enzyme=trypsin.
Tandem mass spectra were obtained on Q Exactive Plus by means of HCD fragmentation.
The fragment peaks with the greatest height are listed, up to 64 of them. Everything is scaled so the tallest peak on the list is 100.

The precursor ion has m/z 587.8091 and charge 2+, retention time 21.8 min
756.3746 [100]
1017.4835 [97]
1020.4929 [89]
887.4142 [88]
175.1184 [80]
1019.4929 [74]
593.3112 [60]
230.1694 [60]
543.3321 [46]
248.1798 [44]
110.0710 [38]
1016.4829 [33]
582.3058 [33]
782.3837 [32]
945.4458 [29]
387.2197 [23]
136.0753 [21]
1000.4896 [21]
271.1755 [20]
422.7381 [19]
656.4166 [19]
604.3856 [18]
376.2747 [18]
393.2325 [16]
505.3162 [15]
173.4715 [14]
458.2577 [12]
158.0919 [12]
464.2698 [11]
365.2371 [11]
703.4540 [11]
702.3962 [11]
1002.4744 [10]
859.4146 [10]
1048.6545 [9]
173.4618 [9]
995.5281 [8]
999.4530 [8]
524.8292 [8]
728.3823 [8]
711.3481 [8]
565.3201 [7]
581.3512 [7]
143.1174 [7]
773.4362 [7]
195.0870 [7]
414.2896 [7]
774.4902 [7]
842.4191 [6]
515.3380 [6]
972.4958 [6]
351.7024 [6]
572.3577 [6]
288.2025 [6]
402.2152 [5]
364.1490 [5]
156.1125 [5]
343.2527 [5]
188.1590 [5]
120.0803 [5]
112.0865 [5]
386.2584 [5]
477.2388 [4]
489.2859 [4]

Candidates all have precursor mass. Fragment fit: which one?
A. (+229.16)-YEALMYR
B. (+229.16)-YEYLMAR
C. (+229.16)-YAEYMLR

C. Counting the matched b and y ions gives 6 for A, 4 for B and 11 for C.

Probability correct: 99%
Interpreted peaks: 112.09 R-17 immonium, 136.08 Y immonium, 158.09 y1-17, 175.12 y1, 230.17 whole tag, 271.18 y2-17, 288.20 y2, 364.15 internal AEY, 365.24 a1, 393.23 b1, 402.22 y3-17, 464.27 b2, 565.32 a3, 582.31 y4, 593.31 b3, 711.35 y5, 728.38 a4, 756.37 b4, 782.38 y6, 859.41 a5, 887.41 b5, 1000.49 b6